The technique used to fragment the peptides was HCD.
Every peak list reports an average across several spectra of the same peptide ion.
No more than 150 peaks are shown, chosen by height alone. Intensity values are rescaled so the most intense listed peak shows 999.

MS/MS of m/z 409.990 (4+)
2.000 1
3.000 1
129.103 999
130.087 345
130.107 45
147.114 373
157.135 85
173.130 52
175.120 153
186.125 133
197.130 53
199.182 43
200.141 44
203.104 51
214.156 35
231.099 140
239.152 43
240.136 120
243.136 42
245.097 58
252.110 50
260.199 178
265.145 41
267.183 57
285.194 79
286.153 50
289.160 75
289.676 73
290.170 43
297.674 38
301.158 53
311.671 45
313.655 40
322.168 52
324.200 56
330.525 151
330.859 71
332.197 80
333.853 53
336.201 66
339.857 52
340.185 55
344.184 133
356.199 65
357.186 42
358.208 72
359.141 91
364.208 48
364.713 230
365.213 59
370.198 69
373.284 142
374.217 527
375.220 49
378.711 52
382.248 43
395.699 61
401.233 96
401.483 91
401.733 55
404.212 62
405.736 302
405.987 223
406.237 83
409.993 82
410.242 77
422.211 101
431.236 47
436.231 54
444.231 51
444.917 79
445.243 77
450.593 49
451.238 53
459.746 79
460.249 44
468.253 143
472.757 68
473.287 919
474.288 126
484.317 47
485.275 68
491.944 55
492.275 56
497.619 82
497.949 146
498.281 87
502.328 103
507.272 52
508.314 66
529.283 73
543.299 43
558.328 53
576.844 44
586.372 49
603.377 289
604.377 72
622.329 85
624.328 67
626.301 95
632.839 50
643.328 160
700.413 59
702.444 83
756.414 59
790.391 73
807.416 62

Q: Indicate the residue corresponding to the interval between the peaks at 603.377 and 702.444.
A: That is a gap of 99.067, so it matches valine (V) (residue mass 99.068).

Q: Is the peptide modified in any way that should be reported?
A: Modifications to report: none.

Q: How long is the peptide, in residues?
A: Number of residues: 14.

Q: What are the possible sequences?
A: KQLDHGQKVTELLK
ID confidence: high

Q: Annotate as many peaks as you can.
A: y1-H2O+ (129.103), y1-NH3+ (130.087), y1-H2O+ 13C (130.107), y1+ (147.114), b2-H2O+ (239.152), b2-NH3+ (240.136), y2+ (260.199), b5++ (311.671), b6++ (340.185), internal TEL (344.184), y3+ (373.284), b7-NH3++ (395.699), b7++ (404.212), precursor-NH3++++ (405.736), precursor-NH3++++ 13C (405.987), precursor-NH3++++ 13C2 (406.237), precursor++++ (409.993), precursor++++ 13C (410.242), internal HGQK (451.238), b8-NH3++ (459.746), b8-NH3++ 13C (460.249), y4-H2O+ (484.317), b4+ (485.275), b13+++ (497.619), b13+++ 13C (497.949), b13+++ 13C2 (498.281), y4+ (502.328), y9++ (508.314), y10++ (576.844), y5+ (603.377), y5+ 13C (604.377), b5+ (622.329), b11-NH3++ (624.328), b11++ (632.839), y6+ (702.444), b7-NH3+ (790.391), b7+ (807.416)

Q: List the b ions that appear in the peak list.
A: b4, b5, b6, b7, b11 and b13.

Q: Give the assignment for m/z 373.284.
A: The ion y3+ gives the peak at m/z 373.284; it corresponds to the last 3 residues (LLK), charge 1+.

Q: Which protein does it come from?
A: ATP synthase subunit alpha (atpA, P0ABB0), residues 419 to 432.